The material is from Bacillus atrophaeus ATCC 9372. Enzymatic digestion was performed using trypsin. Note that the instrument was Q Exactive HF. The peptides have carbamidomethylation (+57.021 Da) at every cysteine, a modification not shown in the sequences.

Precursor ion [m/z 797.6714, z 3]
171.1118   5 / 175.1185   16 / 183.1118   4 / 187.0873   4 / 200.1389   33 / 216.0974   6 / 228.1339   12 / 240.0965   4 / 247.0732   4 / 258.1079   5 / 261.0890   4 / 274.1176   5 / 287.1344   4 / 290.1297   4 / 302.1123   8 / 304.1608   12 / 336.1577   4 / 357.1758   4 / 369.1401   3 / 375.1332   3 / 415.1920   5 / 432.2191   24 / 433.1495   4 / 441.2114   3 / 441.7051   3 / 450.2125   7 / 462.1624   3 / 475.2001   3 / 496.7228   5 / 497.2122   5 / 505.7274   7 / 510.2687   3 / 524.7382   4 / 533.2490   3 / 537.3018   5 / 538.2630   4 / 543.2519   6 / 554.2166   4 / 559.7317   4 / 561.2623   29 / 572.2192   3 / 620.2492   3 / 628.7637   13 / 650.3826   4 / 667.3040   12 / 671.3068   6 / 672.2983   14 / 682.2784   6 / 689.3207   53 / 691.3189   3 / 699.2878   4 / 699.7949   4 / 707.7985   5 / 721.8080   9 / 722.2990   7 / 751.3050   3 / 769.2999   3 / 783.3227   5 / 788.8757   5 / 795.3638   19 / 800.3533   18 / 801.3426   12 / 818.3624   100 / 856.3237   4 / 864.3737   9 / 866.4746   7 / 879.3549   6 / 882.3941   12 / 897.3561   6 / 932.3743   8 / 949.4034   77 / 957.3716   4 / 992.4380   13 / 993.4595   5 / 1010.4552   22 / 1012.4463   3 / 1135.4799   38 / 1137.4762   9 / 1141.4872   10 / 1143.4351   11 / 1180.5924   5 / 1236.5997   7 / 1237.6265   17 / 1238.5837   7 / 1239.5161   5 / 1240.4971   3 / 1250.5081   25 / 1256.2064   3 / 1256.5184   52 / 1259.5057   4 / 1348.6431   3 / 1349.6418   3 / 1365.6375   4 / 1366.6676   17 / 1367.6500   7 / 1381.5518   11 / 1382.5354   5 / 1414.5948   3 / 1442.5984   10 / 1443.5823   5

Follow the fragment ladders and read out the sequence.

The precursor at m/z 797.6714, charge 3+, has a neutral mass of 2389.992 Da.

y series, C-terminal residue first, counted from water plus a proton (19.018):
y1 175.1185: +156.1007 = R
y2 304.1608: +129.0423 = E
y3 432.2191: +128.0583 = Q
y4 561.2623: +129.0432 = E
y5 689.3207: +128.0584 = Q
y6 818.3624: +129.0417 = E
y7 949.4034: +131.0410 = M
y8 1135.4799: +186.0765 = W
y9 1250.5081: +115.0282 = D
y10 1381.5518: +131.0437 = M
From the last y ion to the intact peptide (MH+): 1009.45 = an unresolved gap

b ladder from the N-terminus, baseline proton = 1.007:
b2 171.1118: +170.1045 = perhaps A + V, or G + L/I (order unknown)
b(n) 538.2630: +367.1512 = an unresolved gap
b(n) 667.3040: +129.0410 = E
b(n) 795.3638: +128.0598 = perhaps Q, or A + G (order unknown)
b(n) 882.3941: +87.0303 = S
b(n) 1010.4552: +128.0611 = Q
b(n) 1141.4872: +131.0320 = M
b(n) 1256.5184: +115.0312 = D
b(n) 1442.5984: +186.0800 = W

Reading, N- to C-terminus: <170.1045><367.1512>E<128.0598>SQMDWMEQEQER (unresolved stretches are given as masses).

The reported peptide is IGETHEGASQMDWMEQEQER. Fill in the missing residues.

Gap 170.1045 -> IG (170.106)
Gap 367.1512 -> ETH (367.149)
Gap 128.0598 -> GA (128.059)
Calculated mass 2389.990 Da; observed 2389.992 Da.

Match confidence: confident, 99%
Peak labels:
171.1118,b2
175.1185,y1
216.0974,int SQ
240.0965,int EQ-H2O
247.0732,int MD
258.1079,int EQ
261.0890,int ME
274.1176,int DW-CO
287.1344,y2-NH3
302.1123,int DW
304.1608,y2
336.1577,y5-H2O²⁺
375.1332,int QMD
415.1920,y3-NH3
432.2191,y3
441.7051,b9²⁺
462.1624,int SQMD
475.2001,y7²⁺
496.7228,b10-H2O²⁺
497.2122,b10-NH3²⁺
505.7274,b10²⁺
510.2687,a5
538.2630,b5
543.2519,y4-H2O
559.7317,y8-NH3²⁺
561.2623,y4
620.2492,b12-NH3²⁺
628.7637,b12²⁺
667.3040,b6
671.3068,y5-H2O
672.2983,y5-NH3
682.2784,y10-H2O²⁺
689.3207,y5
721.8080,b13²⁺
795.3638,b8
800.3533,y6-H2O
801.3426,y6-NH3
818.3624,y6
882.3941,b9
932.3743,y7-NH3
949.4034,y7
992.4380,b10-H2O
1010.4552,b10
1135.4799,y8
1141.4872,b11
1250.5081,y9
1256.5184,b12
1381.5518,y10
1414.5948,a13
1442.5984,b13